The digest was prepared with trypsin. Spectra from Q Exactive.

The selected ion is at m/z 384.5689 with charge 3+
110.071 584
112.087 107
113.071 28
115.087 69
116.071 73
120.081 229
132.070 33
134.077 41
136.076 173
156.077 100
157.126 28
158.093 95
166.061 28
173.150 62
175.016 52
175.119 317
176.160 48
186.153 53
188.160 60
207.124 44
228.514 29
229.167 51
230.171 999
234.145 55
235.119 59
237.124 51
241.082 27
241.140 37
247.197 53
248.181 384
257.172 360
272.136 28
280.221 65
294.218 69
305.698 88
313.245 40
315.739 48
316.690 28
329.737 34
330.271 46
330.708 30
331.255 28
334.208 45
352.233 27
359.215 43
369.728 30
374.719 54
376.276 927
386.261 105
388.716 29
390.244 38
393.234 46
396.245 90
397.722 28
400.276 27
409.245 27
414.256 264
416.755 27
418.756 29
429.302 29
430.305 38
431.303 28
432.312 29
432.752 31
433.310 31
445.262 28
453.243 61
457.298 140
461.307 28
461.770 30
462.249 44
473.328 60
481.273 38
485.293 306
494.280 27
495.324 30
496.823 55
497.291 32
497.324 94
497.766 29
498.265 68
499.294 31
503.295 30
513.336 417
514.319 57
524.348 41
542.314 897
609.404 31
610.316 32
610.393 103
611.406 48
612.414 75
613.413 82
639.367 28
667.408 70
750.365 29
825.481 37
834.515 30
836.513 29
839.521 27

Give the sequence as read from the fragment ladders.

The precursor appears at m/z 384.5689 with charge 3+; its neutral mass is 1150.685 Da.

From a start of water plus a proton (19.018), the y ions read from the C-terminal end:
y1 376.276: +357.258 = K(+229.16)
y2 513.336: +137.060 = H
y3 610.393: +97.057 = P
y4 667.408: +57.015 = G
y6 825.481: +158.073 = possibly A + S, or G + T (order not shown)
What remains between the final y ion and the whole peptide (MH+)? 326.21 = P with the terminal +229.16

b ions, from the N-terminus, starting at a proton (1.007):
b2 414.256: +413.249 = possibly P + S, after taking off the terminal +229.16 (order not shown)
b3 485.293: +71.037 = A
b4 542.314: +57.021 = G
b5 639.367: +97.053 = P
Remaining mass between the last b ion and MH+ - H2O: 494.31 = possibly H + K(+229.16) (order not shown)

From b 414.256, y 825.481 and the neutral mass: 87.04 = S

Sequence matched: [+229.1629]-PSAGPHK[+229.1629] (theoretical mass 1150.686 Da).

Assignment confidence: 99%
Marked peaks: 230.171: intact tag, 376.276: y1, 542.314: b4, 110.071: immonium H, 513.336: y2, 257.172: y2^2, 485.293: b3, 414.256: b2, 457.298: a3, 386.261: a2, 610.393: y3, 396.245: b2-H2O, 305.698: y3^2, 667.408: y4, 235.119: internal-PH, 514.319: a4, 334.208: y4^2, 207.124: internal-PH-CO, 825.481: y6, 495.324: y2-H2O, 369.728: y5^2, 388.716: b6^2, 639.367: b5